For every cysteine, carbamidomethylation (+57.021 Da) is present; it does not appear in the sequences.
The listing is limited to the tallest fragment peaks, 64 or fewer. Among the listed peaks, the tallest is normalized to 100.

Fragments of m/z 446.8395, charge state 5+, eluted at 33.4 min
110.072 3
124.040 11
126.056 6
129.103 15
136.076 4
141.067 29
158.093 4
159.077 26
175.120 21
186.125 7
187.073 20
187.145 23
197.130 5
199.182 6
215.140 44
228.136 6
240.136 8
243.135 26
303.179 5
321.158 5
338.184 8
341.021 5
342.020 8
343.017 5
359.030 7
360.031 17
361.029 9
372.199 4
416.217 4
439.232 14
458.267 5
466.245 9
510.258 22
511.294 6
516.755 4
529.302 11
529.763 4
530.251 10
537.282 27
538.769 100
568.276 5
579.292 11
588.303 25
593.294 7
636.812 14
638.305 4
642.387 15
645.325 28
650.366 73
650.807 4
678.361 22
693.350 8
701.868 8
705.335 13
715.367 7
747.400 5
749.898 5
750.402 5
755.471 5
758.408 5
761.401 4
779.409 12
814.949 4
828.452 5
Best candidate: GEASEKIIINVGGTRHETYR (0.99)
Modified residues: none
Formula: C95H156N30O32
Precursor error: +4.9 ppm
Intensity explained: 47%
Bonds covered: 13 of 19
Source protein: Voltage-gated potassium channel KCNC4 (KCNC4, Q03721)
Protein positions: 32-51
Taxon: Homo sapiens
Order taken from the database: G1-E2, A3-K6, G13-R15
Matched peaks: y1 = 175.120; y2 = 338.184; y3 = 439.232; y4 = 568.276; y5 = 705.335; y8++ = 510.258; y9++ = 538.769; y10++ = 588.303; y11++ = 645.325; y12++ = 701.868; y13++ = 758.408; y14++ = 814.949; b2 = 187.073; b7 = 715.367; b8 = 828.452; y1-NH3 = 158.093; y2-NH3 = 321.158; y9-H2O++ = 529.763; y9-NH3++ = 530.251; y10-H2O++ = 579.292; y11-NH3++ = 636.812; y12-NH3++ = 693.350; y13-NH3++ = 749.898; a2 = 159.077; internal IN = 228.136; internal GGTR = 372.199; internal ASEK = 416.217; internal SEKI = 458.267; immonium H = 110.072; immonium Y = 136.076; y13-NH3++ M+1 = 750.402

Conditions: The sample was obtained from Homo sapiens. Protein digestion was performed with trypsin. Fragmentation used: HCD.